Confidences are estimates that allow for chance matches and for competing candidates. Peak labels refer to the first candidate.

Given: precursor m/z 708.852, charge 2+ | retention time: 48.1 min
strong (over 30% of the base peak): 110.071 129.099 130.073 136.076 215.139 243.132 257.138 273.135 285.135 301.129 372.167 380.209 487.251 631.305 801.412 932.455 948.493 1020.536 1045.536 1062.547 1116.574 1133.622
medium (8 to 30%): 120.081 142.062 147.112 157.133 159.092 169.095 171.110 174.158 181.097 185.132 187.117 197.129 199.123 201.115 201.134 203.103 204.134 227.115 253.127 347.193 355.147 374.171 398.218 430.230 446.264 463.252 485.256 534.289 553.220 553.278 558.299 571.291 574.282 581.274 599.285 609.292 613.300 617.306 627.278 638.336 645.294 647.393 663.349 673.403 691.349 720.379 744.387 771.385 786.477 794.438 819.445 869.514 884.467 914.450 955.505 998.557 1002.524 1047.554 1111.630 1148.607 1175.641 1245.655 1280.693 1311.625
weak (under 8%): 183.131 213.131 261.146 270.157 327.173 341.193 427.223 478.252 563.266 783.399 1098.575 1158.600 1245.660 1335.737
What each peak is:
932.455: y10+
372.167: b3+
801.412: y9+
301.129: b2+
1116.574: y12+
1045.536: y11+
273.135: a2+
631.305: y7+
487.251: y5+
159.092: immonium W
147.112: y1+
430.230: y4+
574.282: y6+
744.387: y8+
204.134: y2+
485.256: b4+
613.300: y7-H2O+
783.399: y9-H2O+
ID: NWALMGLGSGPEGK [almost certain]
Mods: none
Calculated mass: 1415.6867 Da
Cleavages seen: 11 of 13
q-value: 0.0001
Neutral mass: 1415.689 Da
Order taken from the database: N1-W2, P11-E12

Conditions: Peptides were generated by digestion with trypsin.